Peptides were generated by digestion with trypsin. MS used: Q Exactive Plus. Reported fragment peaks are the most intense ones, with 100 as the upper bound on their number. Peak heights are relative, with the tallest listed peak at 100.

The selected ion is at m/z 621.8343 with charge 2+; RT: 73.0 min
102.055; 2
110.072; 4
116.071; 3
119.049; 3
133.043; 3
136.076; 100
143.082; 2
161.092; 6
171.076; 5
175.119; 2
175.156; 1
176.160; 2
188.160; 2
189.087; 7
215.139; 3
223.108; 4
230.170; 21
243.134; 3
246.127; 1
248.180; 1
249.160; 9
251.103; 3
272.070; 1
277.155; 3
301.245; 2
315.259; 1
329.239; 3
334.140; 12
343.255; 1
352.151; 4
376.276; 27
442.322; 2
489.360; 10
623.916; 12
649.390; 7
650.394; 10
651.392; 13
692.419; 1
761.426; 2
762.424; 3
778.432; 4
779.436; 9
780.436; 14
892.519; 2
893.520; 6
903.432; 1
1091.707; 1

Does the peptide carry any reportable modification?
Yes. The peptide carries the following: carbamidomethylation on C6 and a TMT 6/10/11-plex tag on K8.

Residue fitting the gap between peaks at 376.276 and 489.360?
The residue matching the gap of 113.084 is leucine or isoleucine (L/I), residue mass 113.084.

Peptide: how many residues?
Its length is 8 residues.

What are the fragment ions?
y1 376.276 | y2 489.360 | y3 649.390 | y4 778.432 | b2 189.087 | b3 352.151 | b2-H2O 171.076 | b3-H2O 334.140 | a2 161.092 | int(LE-CO) 215.139 | int(SY-CO) 223.108 | int(LE) 243.134 | int(YL-CO) 249.160 | int(SY) 251.103 | int(YL) 277.155 | immonium E 102.055 | immonium C(cam) 133.043 | immonium Y 136.076 | whole tag 230.170

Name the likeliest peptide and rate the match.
{"TSYLEC[Carbamidomethyl]IK[TMT6plex]": "very strong"}